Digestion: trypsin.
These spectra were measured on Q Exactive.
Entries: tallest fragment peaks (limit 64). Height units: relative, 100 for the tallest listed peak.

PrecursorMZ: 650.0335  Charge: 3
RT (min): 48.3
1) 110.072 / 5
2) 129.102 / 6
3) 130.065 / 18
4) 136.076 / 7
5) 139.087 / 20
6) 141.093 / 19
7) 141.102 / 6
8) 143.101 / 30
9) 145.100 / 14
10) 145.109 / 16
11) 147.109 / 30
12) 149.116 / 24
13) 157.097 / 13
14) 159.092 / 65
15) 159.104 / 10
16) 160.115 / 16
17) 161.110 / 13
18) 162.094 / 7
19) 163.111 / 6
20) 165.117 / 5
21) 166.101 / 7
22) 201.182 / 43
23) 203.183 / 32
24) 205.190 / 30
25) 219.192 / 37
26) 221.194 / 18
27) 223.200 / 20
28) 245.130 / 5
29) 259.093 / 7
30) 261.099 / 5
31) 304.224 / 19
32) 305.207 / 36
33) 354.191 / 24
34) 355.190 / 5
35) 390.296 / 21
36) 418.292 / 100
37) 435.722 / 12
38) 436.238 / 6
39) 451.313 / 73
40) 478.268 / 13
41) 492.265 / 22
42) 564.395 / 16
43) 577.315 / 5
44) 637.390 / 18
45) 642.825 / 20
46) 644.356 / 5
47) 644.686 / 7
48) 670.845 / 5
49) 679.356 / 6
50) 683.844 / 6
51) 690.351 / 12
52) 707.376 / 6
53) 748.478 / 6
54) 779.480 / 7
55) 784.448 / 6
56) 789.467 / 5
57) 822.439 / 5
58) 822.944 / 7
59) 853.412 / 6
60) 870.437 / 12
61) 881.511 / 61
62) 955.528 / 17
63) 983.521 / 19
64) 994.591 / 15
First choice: [+304.2054]-MRDYIWNTLK[+304.2054]
Estimated confidence: 99%
Mods: an iTRAQ 8-plex tag on the N-terminus and an iTRAQ 8-plex tag on K10
Monoisotopic mass: 1947.0862 Da
Precursor mass error: -3.8 ppm
Cleavages seen: 6 of 9
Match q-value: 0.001
Protein match: Citrate synthase (CS, I3RLL2)
Location: 239-248
Organism: Ctenopharyngodon idella
Precursor neutral mass: 1947.079 Da
Stretches of unproven order: M1-D3, N7-T8
Marked peaks: {"y1": 451.313, "y2": 564.395, "y4": 779.480, "b3": 707.376, "b3++": 354.191, "b4": 870.437, "b4++": 435.722, "b5": 983.521, "b5++": 492.265, "b3-NH3": 690.351, "b4-NH3": 853.412, "b8-H2O++": 683.844, "a5": 955.528, "parent-NH3+++": 644.356, "immonium Y": 136.076, "immonium W": 159.092, "parent-NH3+++ M+1": 644.686}